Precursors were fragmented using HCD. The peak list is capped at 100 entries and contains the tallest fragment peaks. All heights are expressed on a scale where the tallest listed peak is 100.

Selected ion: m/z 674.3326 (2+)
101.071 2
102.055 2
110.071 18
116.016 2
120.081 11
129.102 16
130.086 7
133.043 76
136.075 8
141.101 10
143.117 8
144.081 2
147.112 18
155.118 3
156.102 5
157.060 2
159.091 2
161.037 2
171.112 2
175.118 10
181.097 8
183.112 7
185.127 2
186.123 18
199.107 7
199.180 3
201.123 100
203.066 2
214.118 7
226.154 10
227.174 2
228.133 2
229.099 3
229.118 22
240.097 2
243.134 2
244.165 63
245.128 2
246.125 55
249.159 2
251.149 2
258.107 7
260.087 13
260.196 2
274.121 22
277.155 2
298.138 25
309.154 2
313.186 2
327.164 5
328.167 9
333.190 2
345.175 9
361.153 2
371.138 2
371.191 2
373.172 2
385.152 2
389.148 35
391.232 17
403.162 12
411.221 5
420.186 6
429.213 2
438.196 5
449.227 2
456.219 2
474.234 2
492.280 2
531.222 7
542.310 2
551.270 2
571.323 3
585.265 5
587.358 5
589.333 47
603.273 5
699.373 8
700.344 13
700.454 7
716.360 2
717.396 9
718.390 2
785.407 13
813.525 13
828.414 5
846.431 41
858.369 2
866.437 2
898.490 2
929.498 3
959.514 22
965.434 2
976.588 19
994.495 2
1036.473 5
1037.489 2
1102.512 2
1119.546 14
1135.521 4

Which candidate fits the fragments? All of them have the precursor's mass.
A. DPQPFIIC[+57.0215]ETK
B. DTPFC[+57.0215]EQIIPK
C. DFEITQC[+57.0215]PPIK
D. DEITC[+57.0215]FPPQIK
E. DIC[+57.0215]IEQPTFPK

E
Counting the matched b and y ions gives 3 for A, 2 for B, 2 for C, 2 for D and 11 for E.

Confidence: 99%
Fragment assignments: 101.071 (imm. Q) | 102.055 (imm. E) | 120.081 (imm. F) | 129.102 (y1-H2O) | 130.086 (y1-NH3) | 133.043 (imm. C(cam)) | 147.112 (y1) | 171.112 (PT-CO internal) | 181.097 (PT-H2O internal) | 199.107 (PT internal) | 201.123 (a2) | 226.154 (y2-H2O) | 229.118 (b2) | 240.097 (EQ-H2O internal) | 243.134 (IE internal) | 244.165 (y2) | 245.128 (FP internal) | 246.125 (IC[+57.0215]-CO internal) | 258.107 (EQ internal) | 274.121 (IC[+57.0215] internal) | 309.154 (QPT-H2O internal) | 327.164 (QPT internal) | 361.153 (a3) | 371.138 (b3-H2O) | 371.191 (IEQ internal) | 385.152 (C[+57.0215]IE-H2O internal) | 389.148 (b3) | 391.232 (y3) | 403.162 (C[+57.0215]IE internal) | 474.234 (QPTF internal) | 492.280 (y4) | 531.222 (C[+57.0215]IEQ internal) | 551.270 (y9-H2O^2) | 571.323 (y5-H2O) | 589.333 (y5) | 717.396 (y6) | 828.414 (y7-H2O) | 846.431 (y7) | 959.514 (y8) | 1102.512 (y9-NH3) | 1119.546 (y9)